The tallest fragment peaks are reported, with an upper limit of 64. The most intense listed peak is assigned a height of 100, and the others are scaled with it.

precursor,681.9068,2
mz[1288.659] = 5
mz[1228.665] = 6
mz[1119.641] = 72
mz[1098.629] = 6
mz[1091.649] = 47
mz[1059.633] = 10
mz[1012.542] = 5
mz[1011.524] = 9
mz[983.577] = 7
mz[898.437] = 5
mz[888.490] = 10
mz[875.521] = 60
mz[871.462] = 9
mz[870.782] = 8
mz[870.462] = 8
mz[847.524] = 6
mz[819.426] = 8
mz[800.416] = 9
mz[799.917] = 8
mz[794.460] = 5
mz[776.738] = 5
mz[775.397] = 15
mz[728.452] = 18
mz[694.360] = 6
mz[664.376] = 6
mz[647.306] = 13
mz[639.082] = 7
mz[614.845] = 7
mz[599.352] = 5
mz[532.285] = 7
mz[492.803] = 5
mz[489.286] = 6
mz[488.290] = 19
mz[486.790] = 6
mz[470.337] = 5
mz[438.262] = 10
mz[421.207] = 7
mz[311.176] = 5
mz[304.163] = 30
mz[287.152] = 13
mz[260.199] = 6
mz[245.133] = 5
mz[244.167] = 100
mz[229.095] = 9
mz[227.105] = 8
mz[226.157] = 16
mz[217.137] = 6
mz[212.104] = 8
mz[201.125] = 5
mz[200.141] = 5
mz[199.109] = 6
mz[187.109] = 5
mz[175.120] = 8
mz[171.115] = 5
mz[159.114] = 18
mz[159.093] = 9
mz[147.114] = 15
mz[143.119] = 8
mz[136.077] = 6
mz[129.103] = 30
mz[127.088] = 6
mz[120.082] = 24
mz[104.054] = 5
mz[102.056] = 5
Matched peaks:
147.114 → y1+ +K
244.167 → y2+ +P
488.290 → y4+ +PF
1059.633 → y9+
728.452 → b6+
875.521 → b7+ +F
438.262 → b7++
486.790 → b8++ +P
1119.641 → b9+ +F
129.103 → y1-H2O+
226.157 → y2-H2O+
287.152 → b2-NH3+
847.524 → a7+
1091.649 → a9+
120.082 → immonium F
Putative peptide: FRPITLFPFPK
How sure: very strong
Could also be: none found
Mods: none
Theoretical neutral mass: 1361.7860 Da
Bond coverage: 6 of 10
Protein's organism: Acididesulfobacillus acetoxydans
Peptide ends: one end was not made by the enzyme
Residues whose order the peaks leave open: F1-R2, P3-L6

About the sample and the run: This one is from Acididesulfobacillus acetoxydans. Experimental condition: strain: DSM 29876; material: cells; medium: anoxic basal medium with glycerol and yeast extract; time: mid-exponential phase; treatment: nitrate as electron acceptor (20 mM nitrate). The protease here was trypsin. Fragmentation: HCD; instrument: Orbitrap Exploris 480.